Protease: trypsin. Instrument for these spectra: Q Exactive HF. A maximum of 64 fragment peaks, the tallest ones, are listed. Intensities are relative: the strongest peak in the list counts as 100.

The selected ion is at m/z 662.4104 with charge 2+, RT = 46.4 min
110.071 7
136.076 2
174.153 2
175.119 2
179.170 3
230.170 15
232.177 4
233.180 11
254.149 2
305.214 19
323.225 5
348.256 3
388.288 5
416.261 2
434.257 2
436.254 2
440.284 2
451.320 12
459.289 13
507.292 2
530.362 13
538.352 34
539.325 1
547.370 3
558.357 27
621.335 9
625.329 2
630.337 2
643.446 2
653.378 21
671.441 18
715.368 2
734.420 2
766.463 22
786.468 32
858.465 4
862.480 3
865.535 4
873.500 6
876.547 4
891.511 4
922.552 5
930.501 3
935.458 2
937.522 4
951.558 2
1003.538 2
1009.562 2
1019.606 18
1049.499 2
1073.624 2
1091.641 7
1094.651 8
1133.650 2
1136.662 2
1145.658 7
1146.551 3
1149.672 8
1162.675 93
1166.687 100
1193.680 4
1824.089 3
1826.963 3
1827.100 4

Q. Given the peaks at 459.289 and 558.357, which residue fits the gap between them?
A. With a residue mass of 99.068, valine (V) matches the gap of 99.068.

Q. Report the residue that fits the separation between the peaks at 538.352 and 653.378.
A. The two peaks differ by 115.026; this matches aspartate (D), residue mass 115.027.

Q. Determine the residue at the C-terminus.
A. K, that is, lysine.

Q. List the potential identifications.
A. (tmtpro)-PGVIDSK(tmtpro) [0.99]

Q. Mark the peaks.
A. 305.214 cleaved tag; 451.320 y1; 459.289 b2; 530.362 a3; 538.352 y2; 558.357 b3; 643.446 a4; 653.378 y3; 671.441 b4; 766.463 y4; 786.468 b5; 865.535 y5; 873.500 b6; 922.552 y6